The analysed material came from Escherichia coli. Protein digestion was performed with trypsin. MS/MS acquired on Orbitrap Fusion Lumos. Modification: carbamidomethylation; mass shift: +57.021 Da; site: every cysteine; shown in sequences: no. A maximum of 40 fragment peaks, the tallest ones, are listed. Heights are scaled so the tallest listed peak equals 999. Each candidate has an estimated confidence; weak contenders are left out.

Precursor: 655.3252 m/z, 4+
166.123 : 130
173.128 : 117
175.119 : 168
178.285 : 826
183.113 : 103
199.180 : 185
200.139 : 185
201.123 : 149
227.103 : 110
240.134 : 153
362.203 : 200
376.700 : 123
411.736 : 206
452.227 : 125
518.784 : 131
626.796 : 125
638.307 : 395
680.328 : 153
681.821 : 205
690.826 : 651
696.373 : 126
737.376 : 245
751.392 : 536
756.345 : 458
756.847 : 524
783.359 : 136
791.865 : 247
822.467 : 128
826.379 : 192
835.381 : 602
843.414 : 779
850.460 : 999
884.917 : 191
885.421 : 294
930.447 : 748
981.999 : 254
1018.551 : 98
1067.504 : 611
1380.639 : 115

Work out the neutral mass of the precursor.
Multiplying (m/z − 1.00728) by 4 gives a neutral mass of 2617.272 Da.

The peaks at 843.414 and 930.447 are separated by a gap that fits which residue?
The residue matching the gap of 87.033 is serine (S), residue mass 87.032.

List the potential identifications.
LGAQHMLVVSAMGANAHSPFFYNR 0.99

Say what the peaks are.
y1 at 175.119 | y3 at 452.227 | y6 at 843.414 | y7 at 930.447 | y8 at 1067.504 | y10^2 at 626.796 | y12 at 1380.639 | y12^2 at 690.826 | y13^2 at 756.345 | y14^2 at 791.865 | y15^2 at 835.381 | y16^2 at 884.917 | b6 at 638.307 | b7 at 751.392 | b8 at 850.460 | b10^2 at 518.784 | y12-H2O^2 at 681.821 | b10-H2O at 1018.551 | a8 at 822.467 | y13^2 isotope at 756.847 | y16^2 isotope at 885.421

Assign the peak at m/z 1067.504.
That peak, m/z 1067.504, is y8: the last 8 residues (HSPFFYNR), charge 1+.

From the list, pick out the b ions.
b6, b7, b8 and b10.

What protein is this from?
Putative NAD(P)-binding protein YraR (yraR, P45469), residues 101 to 124.

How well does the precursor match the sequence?
m/z calculated: 655.3243. Resulting error: +1.3 ppm.